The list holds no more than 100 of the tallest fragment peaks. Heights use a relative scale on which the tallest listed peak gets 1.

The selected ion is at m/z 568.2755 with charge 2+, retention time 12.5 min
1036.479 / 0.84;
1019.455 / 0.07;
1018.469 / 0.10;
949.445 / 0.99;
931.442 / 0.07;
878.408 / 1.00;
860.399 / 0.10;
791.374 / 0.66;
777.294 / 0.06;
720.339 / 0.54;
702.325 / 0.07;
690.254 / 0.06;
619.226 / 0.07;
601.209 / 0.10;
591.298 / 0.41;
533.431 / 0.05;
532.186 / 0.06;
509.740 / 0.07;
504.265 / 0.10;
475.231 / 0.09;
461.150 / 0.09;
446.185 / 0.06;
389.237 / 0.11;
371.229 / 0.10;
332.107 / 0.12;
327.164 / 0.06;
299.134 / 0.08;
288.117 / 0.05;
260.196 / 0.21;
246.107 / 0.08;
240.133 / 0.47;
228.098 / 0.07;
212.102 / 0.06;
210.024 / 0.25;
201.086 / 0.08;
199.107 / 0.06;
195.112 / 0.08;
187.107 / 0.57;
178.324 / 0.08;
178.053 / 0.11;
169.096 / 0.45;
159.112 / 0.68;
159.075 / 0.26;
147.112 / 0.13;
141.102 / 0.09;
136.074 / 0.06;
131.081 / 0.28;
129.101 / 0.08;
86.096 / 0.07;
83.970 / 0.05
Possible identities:
1. VSASAESDEIK, probability 99%
Modified residues: none
Formula: C46H78N12O21
Error: -3.5 ppm
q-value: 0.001
Cleavage: one end was not made by the enzyme
Stretches of unproven order: none
Interpreted peaks:
- y1 +K, 147.112
- y2 +I, 260.196
- y3 +E, 389.237
- y4 +D, 504.265
- y5 +S, 591.298
- y6 +E, 720.339
- y7 +A, 791.374
- y8 +S, 878.408
- y9 +A, 949.445
- y9²⁺, 475.231
- y10 +S, 1036.479
- b2 +VS, 187.107
- y1-H2O, 129.101
- y3-H2O, 371.229
- y6-H2O, 702.325
- y8-H2O, 860.399
- y9-H2O, 931.442
- y10-H2O, 1018.469
- y10-NH3, 1019.455
- y10-H2O²⁺, 509.740
- b2-H2O, 169.096
- b3-H2O, 240.133
- b4-H2O, 327.164
- a2, 159.112
- int(SA-CO), 131.081
- int(SA), 159.075
- int(AE), 201.086
- int(SAS-H2O), 228.098
- int(SAS), 246.107
- int(SAE), 288.117
- int(ESD), 332.107
- int(ESDE), 461.150
- Imm-L/I, 86.096

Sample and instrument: The origin of the sample is Methanococcus maripaludis. The sample: material: Strep-Tactin affinity-purified protein complexes. Proteins were digested with trypsin. Measured on Orbitrap Fusion Lumos.